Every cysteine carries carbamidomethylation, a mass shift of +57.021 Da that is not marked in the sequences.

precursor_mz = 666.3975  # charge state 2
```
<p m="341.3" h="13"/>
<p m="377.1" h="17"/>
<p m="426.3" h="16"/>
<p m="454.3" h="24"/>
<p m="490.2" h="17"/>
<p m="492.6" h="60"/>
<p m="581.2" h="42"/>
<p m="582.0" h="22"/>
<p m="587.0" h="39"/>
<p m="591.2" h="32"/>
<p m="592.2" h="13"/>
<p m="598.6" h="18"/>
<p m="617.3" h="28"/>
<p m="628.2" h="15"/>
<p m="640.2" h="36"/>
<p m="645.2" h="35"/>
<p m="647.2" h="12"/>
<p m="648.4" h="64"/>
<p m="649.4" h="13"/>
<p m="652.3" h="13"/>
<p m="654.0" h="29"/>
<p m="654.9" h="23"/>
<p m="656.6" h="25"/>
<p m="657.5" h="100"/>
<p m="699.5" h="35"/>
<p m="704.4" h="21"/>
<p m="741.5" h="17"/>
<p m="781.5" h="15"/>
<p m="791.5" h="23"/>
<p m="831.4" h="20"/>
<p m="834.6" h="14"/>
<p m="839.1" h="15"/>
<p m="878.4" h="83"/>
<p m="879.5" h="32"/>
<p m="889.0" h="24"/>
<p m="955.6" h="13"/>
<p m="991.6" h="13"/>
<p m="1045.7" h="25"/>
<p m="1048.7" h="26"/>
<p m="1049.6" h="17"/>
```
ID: VALGISSLTLTTR
Est. probability: 99%
Elemental formula: C58H106N16O19
Theoretical neutral mass: 1330.7820 Da
Precursor mass error: -1.2 ppm
Share of listed intensity explained: 49%
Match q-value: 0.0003
Order taken from the database: V1-A2, T11-R13
Fragment assignments: 341.3 b4; 377.1 y3; 426.3 a5; 454.3 b5; 490.2 y4; 581.2 y11++; 591.2 y5; 592.2 y5 13C; 628.2 b7; 657.5 prec-H2O++; 704.4 y6; 741.5 b8; 791.5 y7; 878.4 y8; 879.5 y8 13C; 955.6 b10; 991.6 y9; 1048.7 y10; 1049.6 y10 13C

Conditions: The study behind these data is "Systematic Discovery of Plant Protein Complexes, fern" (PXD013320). The sample was obtained from Ceratopteris richardii. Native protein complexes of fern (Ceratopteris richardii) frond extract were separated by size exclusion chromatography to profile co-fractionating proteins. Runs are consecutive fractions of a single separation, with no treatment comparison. Sample conditions: run type: fraction series; material: frond extract; extract: native extract, size exclusion chromatography. Digested with trypsin. Data were collected on Orbitrap Fusion. Fragment m/z values are accurate only to about 0.5.